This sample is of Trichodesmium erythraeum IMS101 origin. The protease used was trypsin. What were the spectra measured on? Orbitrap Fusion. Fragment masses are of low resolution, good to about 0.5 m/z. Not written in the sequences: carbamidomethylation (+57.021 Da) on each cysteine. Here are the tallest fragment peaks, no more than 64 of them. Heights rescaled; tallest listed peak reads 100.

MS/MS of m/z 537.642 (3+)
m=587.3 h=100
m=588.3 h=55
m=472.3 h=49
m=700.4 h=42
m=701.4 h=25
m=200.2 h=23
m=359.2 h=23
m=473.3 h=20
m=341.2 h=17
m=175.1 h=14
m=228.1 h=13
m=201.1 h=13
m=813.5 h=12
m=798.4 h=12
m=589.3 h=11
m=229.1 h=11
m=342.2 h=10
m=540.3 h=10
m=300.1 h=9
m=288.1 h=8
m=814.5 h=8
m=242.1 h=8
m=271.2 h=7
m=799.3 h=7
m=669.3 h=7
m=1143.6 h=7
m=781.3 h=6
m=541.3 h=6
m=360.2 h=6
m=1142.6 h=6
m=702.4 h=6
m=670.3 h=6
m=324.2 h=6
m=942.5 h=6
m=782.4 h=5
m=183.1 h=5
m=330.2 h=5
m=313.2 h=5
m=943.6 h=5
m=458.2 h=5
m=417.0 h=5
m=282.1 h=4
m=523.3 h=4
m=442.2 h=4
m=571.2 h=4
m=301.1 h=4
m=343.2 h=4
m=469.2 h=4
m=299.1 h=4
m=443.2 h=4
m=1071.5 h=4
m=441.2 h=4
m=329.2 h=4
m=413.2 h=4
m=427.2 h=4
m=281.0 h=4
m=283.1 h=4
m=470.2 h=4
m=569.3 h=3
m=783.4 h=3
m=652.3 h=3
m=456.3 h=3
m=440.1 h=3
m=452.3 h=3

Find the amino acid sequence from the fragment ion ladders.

The neutral mass is 1609.904 Da for the 3+ precursor at m/z 537.642.

Take water plus a proton (19.018) as the start and read the y series from the C-terminus:
y1 175.1: +156.1 = R
y2 288.1: +113.0 = L/I
y3 359.2: +71.1 = A
y4 472.3: +113.1 = L/I
y5 587.3: +115.0 = D
y6 700.4: +113.1 = L/I
y7 813.5: +113.1 = L/I
y8 942.5: +129.0 = E
y9 1071.5: +129.0 = E
y10 1142.6: +71.1 = A
From the final y ion to the whole peptide (MH+): 468.3 = a gap, left open

b series, read from the N-terminus, beginning at a proton (1.007):
b2 228.1: +227.1 = a gap that could be A + R, or K/Q + V, or L/I + N
b3 341.2: +113.1 = L/I
b4 469.2: +128.0 = K/Q
b5 540.3: +71.1 = A
b6 669.3: +129.0 = E
b7 798.4: +129.1 = E

These singly charged ions give only part of the sequence: [gap 227.1]L(K/Q)AEELLDLALR. L = Leu or Ile.

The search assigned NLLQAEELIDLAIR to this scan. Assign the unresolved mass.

NL accounts for the 227.1 gap (calc. 227.127).
Whole peptide: calculated 1609.904 Da, measured 1609.904.

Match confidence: 99%
Fragment annotation: 175.1 is y1, 288.1 is y2, 359.2 is y3, 472.3 is y4, 587.3 is y5, 700.4 is y6, 813.5 is y7, 942.5 is y8, 1071.5 is y9, 1142.6 is y10, 228.1 is b2, 341.2 is b3, 469.2 is b4, 540.3 is b5, 669.3 is b6, 798.4 is b7, 456.3 is b8++, 271.2 is y2-NH3, 324.2 is b3-NH3, 452.3 is b4-NH3, 523.3 is b5-NH3, 652.3 is b6-NH3, 781.3 is b7-NH3, 200.2 is a2, 313.2 is a3, 360.2 is y3 M+1, 473.3 is y4 M+1, 799.3 is b7 M+1